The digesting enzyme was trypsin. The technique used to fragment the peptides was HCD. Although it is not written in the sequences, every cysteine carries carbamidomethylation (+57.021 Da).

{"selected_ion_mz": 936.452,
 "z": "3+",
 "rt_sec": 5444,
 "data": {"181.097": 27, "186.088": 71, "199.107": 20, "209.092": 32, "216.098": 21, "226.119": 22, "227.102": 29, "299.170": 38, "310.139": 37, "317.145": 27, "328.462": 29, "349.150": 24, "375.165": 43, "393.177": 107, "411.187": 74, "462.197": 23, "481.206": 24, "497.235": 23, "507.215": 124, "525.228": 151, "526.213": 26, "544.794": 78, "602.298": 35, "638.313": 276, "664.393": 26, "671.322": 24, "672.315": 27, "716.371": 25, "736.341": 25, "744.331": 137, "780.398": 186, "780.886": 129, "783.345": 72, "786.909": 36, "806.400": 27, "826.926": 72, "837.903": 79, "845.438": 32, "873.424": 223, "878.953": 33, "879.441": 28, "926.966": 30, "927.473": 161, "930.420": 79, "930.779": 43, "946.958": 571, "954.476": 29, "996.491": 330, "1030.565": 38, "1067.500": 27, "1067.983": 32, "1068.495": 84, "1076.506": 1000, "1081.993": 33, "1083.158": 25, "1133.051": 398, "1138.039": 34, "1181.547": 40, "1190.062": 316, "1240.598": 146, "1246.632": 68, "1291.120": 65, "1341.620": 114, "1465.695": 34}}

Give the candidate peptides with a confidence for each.
EPTTNICVFADEQVDRSPTGSGVTAR
Estimated confidence: 99%

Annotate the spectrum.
{"199.107": "a2", "209.092": "b2-H2O", "216.098": "internal TN", "227.102": "b2", "310.139": "b3-H2O", "317.145": "internal TTN", "411.187": "b4-H2O", "525.228": "b5-H2O", "526.213": "b5-NH3", "544.794": "y11^2+", "602.298": "y12^2+", "638.313": "b6-H2O", "780.398": "y15^2+", "837.903": "y16^2+", "845.438": "y9", "873.424": "y17^2+", "930.779": "precursor-NH3^3+", "946.958": "y18^2+", "996.491": "y19^2+", "1067.500": "y20-H2O^2+", "1067.983": "y20-NH3^2+", "1076.506": "y20^2+", "1133.051": "y21^2+", "1181.547": "b22^2+", "1190.062": "y22^2+", "1240.598": "y23^2+", "1291.120": "y24^2+"}

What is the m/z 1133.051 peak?
m/z 1133.051 represents y21^2+, namely the last 21 residues (ICVFADEQVDRSPTGSGVTAR), charge 2+.

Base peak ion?
The ion at m/z 1076.506 is y20^2+, corresponding to the last 20 residues (CVFADEQVDRSPTGSGVTAR), charge 2+.

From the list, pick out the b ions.
b2 and b22.